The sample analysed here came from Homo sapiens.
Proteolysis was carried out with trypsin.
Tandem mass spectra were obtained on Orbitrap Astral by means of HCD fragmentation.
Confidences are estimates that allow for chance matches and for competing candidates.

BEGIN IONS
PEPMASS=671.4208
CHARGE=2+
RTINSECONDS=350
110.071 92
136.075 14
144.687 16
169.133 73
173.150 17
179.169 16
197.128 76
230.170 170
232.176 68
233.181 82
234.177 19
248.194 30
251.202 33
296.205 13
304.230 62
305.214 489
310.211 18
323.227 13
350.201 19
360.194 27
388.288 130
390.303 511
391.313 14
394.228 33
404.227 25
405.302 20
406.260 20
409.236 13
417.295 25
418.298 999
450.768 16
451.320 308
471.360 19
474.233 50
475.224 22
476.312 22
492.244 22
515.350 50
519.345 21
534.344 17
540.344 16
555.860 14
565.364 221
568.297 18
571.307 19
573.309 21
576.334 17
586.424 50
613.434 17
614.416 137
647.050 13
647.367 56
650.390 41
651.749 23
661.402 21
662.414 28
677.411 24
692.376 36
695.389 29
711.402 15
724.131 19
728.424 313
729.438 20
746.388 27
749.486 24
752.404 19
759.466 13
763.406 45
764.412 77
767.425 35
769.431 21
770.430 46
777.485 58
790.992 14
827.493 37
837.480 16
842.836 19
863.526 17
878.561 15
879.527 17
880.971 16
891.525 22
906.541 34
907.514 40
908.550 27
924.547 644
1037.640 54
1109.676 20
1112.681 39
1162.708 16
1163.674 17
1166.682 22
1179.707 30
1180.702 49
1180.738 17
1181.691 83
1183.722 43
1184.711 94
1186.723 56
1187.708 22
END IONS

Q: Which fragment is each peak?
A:
136.075	imm. Y
169.133	int. PV-CO
197.128	int. PV
305.214	whole tag
360.194	int. PVY
390.303	a(1)
418.298	b(1)
451.320	y(1)
474.233	int. PVYGG
515.350	b(2)
565.364	y(3)
586.424	a(3)
614.416	b(3)
662.414	parent-H2O++
711.402	y(4)-NH3
728.424	y(4)
749.486	a(4)
759.466	b(4)-H2O
777.485	b(4)
827.493	y(5)
863.526	a(6)
891.525	b(6)
907.514	y(6)-NH3
924.547	y(6)

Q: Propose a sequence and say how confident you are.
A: [+304.2071]-IPVYGGK[+304.2071] [probable, 95%]

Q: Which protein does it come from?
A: Collagen alpha-1(XIV) chain (COL14A1, Q05707), residues 659 to 665.